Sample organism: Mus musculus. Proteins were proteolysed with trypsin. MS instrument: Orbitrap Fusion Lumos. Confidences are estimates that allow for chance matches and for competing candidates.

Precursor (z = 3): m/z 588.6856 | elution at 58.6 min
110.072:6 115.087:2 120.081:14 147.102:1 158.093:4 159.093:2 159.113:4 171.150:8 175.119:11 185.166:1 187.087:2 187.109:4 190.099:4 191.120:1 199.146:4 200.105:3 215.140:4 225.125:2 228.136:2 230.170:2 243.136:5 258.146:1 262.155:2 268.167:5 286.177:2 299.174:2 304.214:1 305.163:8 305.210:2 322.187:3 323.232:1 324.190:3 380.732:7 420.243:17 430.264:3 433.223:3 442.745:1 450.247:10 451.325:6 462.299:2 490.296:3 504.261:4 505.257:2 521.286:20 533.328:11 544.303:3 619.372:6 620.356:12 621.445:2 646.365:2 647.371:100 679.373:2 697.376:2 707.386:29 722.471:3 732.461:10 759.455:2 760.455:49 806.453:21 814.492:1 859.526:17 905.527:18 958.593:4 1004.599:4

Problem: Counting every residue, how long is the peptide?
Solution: It contains 14 residues.

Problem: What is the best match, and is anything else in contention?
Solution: [TMTpro]-DLNIVVVSVAGAFR, probability 0.99

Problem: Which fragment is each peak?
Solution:
647.37 → b3
760.46 → b4
707.39 → y7
806.45 → y8
521.29 → y5
905.53 → y9
859.53 → b5
420.24 → b1
120.08 → F immonium
620.36 → y6
533.33 → b2
175.12 → y1
450.25 → y4
732.46 → a4
305.16 → y2-NH3
171.15 → internal-VV-CO
619.37 → a3
268.17 → internal-VVS-H2O
158.09 → y1-NH3
187.11 → internal-VS
1004.60 → y10
958.59 → b6
199.15 → internal-VV
159.11 → internal-VS-CO
504.26 → y5-NH3
200.11 → internal-AGA
322.19 → y2
433.22 → y4-NH3
228.14 → internal-LN
286.18 → internal-VVS
299.17 → internal-VAGA
258.15 → internal-SVA

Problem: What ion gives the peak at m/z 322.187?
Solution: The ion observed at m/z 322.187 is y2. It represents the last 2 residues (FR), charge 1+.

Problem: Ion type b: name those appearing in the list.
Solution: b1, b2, b3, b4, b5 and b6.